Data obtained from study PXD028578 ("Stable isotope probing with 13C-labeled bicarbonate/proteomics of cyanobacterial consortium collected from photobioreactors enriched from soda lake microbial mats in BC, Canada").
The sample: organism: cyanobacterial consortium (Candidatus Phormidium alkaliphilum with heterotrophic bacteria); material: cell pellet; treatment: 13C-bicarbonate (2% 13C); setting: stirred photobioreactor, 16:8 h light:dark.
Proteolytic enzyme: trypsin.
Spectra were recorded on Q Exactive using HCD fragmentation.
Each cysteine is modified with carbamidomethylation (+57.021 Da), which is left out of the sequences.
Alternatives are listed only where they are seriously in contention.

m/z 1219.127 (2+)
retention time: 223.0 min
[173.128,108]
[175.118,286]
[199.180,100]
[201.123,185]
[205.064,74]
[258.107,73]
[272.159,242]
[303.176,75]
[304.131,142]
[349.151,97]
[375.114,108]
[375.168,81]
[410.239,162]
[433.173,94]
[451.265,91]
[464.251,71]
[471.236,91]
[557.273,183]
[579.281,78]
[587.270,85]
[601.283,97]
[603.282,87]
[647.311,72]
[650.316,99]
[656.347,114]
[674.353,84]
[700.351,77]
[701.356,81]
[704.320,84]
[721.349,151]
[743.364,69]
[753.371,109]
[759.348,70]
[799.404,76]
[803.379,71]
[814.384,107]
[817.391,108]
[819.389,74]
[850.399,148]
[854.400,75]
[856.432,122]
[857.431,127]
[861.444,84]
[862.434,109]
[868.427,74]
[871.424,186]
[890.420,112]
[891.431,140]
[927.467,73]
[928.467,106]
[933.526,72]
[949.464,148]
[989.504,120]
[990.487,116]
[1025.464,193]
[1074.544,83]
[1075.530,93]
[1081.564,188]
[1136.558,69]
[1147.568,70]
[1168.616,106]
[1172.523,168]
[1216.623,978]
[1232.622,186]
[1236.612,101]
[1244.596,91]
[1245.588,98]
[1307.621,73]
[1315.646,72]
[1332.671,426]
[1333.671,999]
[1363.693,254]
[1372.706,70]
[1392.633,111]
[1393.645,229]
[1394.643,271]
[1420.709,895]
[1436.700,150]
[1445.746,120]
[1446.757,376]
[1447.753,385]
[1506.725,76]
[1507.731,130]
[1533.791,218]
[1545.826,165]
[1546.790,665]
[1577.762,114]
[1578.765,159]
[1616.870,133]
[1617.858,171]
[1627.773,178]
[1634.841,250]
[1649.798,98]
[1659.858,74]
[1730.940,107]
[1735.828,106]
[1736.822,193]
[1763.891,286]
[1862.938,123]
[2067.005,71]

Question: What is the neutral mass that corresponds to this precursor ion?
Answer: 2436.239 Da; that is (m/z − 1.00728) times 2.

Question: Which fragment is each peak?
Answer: y_12 = 1216.62; y_14 = 1420.71; y_17 = 1763.89; y_13 = 1363.69; y_16 = 1634.84; b_3 = 272.16; y_15 = 1533.79; b_2 = 201.12; b_6-H2O = 557.27; b_5-H2O = 410.24; y_7 = 721.35; y_9 = 949.46; y_8 = 850.40; VGM(ox) internal = 304.13; y_18 = 1862.94; b_7-H2O = 656.35; a_2 = 173.13; y_6 = 650.32; GM(ox)VE internal = 433.17; b_7 = 674.35; y_7-NH3 = 704.32; b_11 = 1074.54; AVGM(ox) internal = 375.17; y_5 = 579.28; AAD internal = 258.11; y_20 = 2067.01; y_4 = 464.25

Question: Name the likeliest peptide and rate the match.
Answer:
1. SIAVGM(ox)VETLGFPAVVEAADSMVK (99%)

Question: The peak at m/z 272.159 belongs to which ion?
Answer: The m/z 272.159 peak is b_3, meaning the first 3 residues (SIA), charge 1+.

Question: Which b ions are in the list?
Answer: b2, b3, b7 and b11.

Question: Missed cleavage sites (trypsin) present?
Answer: No missed sites.